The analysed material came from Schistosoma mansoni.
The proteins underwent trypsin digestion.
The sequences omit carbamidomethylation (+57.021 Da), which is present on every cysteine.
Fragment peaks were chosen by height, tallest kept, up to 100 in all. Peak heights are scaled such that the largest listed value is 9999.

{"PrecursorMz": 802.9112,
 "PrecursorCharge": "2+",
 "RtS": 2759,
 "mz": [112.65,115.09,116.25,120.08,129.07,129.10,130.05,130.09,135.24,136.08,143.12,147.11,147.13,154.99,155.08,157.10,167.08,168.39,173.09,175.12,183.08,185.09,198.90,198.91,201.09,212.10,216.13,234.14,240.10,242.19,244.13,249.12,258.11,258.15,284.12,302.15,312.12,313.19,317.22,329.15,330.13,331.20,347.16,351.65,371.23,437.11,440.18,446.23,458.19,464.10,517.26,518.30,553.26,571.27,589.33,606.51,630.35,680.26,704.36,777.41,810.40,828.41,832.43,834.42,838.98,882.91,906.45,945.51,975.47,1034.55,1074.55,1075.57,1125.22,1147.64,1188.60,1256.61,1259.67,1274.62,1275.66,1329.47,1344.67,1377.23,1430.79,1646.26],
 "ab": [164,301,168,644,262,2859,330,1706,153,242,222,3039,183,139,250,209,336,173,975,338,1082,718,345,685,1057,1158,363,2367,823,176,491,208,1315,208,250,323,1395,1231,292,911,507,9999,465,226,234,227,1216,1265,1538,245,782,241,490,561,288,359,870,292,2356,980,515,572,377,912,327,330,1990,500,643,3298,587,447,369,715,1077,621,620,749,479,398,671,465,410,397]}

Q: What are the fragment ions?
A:
y3 331.20
y9 1034.55
y1 147.11
y1-H2O 129.10
y2 234.14
y8 906.45
y1-NH3 130.09
b4 458.19
b3-H2O 312.12
internal EQ 258.11
y4 446.23
y3-H2O 313.19
b4-H2O 440.18
b2-H2O 183.08
b2 201.09
y7 777.41
a2 173.09
internal AEQ 329.15
y6 630.35
internal EQ-H2O 240.10
y5 517.26
b11 1274.62
internal PS 185.09
y10 1147.64
Imm-F 120.08
b8 975.47
b11-H2O 1256.61
b7 828.41
b5 571.27
b7-H2O 810.40
b3 330.13
b5-H2O 553.26
y2-H2O 216.13
internal PS-H2O 167.08
internal ADP 284.12
internal IKEF 518.30
internal IKE 371.23
internal PS-CO 157.10
internal KE 258.15
internal IK 242.19

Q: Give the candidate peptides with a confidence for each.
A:
* EAEQIKEFLADPSK [near certain, 99%]
Likely co-fragmented peptide: RPYTSGLGLENVGIK/2 at m/z 802.44, with y3 317.22, b8 832.43, b10 1074.55, b11 1188.60